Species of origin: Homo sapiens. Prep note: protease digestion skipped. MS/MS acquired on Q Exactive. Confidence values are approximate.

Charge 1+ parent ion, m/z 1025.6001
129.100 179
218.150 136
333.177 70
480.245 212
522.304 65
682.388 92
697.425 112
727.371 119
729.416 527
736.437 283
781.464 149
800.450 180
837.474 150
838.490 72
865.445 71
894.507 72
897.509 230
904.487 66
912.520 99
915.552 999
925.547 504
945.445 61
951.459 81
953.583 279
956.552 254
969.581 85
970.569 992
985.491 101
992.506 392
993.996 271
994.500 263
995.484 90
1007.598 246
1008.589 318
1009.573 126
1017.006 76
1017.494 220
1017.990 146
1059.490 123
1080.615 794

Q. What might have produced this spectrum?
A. KPAPQTLTGL
P(correct): 99%

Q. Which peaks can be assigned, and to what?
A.
ion	m/z
y7	729.416
b7	736.437
precursor-H2O	1007.598
y9	897.509
y8	800.450
b9	894.507
b5	522.304